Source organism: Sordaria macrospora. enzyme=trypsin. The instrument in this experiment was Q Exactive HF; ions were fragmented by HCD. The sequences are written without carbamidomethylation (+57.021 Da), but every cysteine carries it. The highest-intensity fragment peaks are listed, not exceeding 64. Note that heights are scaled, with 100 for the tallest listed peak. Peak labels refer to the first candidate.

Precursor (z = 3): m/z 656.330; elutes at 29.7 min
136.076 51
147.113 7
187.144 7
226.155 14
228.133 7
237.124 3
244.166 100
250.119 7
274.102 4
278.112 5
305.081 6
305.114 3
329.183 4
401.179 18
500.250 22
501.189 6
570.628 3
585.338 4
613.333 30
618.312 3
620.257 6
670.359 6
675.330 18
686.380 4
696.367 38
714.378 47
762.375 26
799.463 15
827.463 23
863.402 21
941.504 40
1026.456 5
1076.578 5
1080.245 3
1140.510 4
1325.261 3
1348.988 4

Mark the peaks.
imm(Y)	136.076
y1	147.113
y2-H2O	226.155
int(IN)	228.133
y2	244.166
int(NY-CO)	250.119
int(TGD)	274.102
int(NY)	278.112
int(TIN)	329.183
b3	401.179
b4	500.250
a5	585.338
b5	613.333
y6	618.312
y7	675.330
a6	686.380
b6-H2O	696.367
b6	714.378
y8	762.375
b7	827.463
y9	863.402
b8	941.504
y11	1140.510

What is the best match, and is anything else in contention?
REDVLTINYTSGTTGDPK
P(correct): 0.99

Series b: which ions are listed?
b3, b4, b5, b6, b7 and b8.

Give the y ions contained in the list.
y1, y2, y6, y7, y8, y9 and y11.

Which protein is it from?
AMP-dependent synthetase/ligase domain-containing protein (SMACR_02381, A0A8S8ZQL4), residues 253 to 270.